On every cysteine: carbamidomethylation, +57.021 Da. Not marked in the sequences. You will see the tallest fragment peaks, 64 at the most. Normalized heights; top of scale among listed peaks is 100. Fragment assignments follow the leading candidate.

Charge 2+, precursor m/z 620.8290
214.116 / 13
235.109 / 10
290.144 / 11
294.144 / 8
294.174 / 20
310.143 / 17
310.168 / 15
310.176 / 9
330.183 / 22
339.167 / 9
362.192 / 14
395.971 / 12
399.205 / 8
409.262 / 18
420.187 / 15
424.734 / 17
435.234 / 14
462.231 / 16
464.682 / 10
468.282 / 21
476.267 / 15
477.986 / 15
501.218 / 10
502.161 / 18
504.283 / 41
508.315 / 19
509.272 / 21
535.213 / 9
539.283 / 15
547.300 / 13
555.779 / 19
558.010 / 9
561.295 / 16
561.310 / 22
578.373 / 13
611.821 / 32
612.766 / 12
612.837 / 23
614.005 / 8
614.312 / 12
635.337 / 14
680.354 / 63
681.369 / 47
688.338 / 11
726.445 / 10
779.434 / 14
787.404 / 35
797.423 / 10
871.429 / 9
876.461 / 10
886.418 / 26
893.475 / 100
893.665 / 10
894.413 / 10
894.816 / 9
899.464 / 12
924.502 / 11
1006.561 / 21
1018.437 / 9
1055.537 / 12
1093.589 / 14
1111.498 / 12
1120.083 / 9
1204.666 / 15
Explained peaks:
235.109	b2
310.176	y2
330.183	b3-H2O
462.231	b4
508.315	y4
547.300	y10 2+
561.310	b5
779.434	y7
893.475	y8
1006.561	y9
1093.589	y10
Best hit: FSINVGDVVYK, probability 99%
Mods: none; Formula: C58H89N13O17; Error: -5.2 ppm; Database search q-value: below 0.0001; Measured neutral mass: 1239.643 Da; Termini: one end was not made by the enzyme; Residues the ladder does not order: G6-D7, Y10-K11

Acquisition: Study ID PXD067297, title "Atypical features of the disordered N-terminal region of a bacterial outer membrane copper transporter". Source organism: Caulobacter vibrioides NA1000. Cleavage enzyme: trypsin. Measured on timsTOF Pro.